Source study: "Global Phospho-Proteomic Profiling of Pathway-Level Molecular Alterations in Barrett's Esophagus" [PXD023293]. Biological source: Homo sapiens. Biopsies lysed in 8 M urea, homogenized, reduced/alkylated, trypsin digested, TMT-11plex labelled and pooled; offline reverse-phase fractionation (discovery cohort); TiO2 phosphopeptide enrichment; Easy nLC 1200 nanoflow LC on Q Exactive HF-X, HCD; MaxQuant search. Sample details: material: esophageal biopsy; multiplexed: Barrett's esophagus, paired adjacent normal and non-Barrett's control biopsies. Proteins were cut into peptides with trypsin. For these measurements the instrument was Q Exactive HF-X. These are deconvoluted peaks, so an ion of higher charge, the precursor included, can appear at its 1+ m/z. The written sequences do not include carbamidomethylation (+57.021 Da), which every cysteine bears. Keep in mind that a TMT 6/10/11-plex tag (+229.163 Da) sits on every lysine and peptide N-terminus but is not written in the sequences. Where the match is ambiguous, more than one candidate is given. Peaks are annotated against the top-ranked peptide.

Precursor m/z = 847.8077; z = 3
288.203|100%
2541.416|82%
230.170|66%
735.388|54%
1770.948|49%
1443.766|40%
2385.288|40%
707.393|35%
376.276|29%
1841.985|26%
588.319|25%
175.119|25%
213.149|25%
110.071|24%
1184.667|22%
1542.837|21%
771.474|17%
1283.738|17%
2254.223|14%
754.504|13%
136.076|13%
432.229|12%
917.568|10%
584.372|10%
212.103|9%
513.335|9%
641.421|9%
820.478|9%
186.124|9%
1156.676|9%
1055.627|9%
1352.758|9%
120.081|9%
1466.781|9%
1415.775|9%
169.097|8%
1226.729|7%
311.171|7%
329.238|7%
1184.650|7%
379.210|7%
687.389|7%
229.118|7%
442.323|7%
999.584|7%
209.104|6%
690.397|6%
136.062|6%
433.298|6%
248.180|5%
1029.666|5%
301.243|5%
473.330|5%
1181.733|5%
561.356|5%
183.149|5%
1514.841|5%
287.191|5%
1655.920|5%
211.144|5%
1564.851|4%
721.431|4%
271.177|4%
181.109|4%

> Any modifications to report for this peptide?
No reportable modification.

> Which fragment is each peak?
175.119 (y(1)), 288.203 (y(2)), 771.474 (y(7)), 999.584 (y(9)), 287.191 (b(1)), 1055.627 (b(6)), 1184.667 (b(7)), 1283.738 (b(8)), 1443.766 (b(9)), 1542.837 (b(10)), 1655.920 (b(11)), 1770.948 (b(12)), 1841.985 (b(13)), 2254.223 (b(17)), 271.177 (y(2)-NH3), 735.388 (y(13)-NH3^2+), 1156.676 (a(7)), 1415.775 (a(9)), 1514.841 (a(10)), 2541.416 (precursor), 230.170 (whole tag)

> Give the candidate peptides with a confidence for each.
GPGKQEEVCVIDALLADIR [confident]

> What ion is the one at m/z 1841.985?
At m/z 1841.985 the ion is b(13), which denotes the first 13 residues (GPGKQEEVCVIDA), charge 1+.